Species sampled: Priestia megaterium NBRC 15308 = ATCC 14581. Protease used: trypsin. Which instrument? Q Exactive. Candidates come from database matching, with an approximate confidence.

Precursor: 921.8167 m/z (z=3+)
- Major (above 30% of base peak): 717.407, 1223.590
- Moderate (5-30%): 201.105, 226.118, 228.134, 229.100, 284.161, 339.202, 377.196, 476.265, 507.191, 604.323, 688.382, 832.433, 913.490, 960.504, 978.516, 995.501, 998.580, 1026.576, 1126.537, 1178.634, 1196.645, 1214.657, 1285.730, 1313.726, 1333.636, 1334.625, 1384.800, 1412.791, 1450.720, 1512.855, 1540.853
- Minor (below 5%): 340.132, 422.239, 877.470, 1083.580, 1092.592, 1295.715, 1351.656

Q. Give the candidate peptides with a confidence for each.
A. LSTMVRPQLTSVVQPMYDIGAVAMR [99%]

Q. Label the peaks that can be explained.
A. 201.105: internal-PM-CO, 226.118: internal-PQ, 228.134: internal-VQ, 229.100: internal-PM, 284.161: b3-H2O, 339.202: internal-PQL, 377.196: y3, 476.265: y4, 507.191: internal-PMYD, 604.323: y6, 688.382: b6, 717.407: y7, 832.433: y8, 913.490: b8, 995.501: y9, 998.580: a9, 1026.576: b9, 1126.537: y10, 1196.645: b11-H2O, 1214.657: b11, 1223.590: y11, 1285.730: a12, 1295.715: b12-H2O, 1313.726: b12, 1333.636: y12-H2O, 1334.625: y12-NH3, 1351.656: y12, 1384.800: a13, 1412.791: b13, 1450.720: y13, 1512.855: a14, 1540.853: b14

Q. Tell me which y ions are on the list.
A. y3, y4, y6, y7, y8, y9, y10, y11, y12 and y13.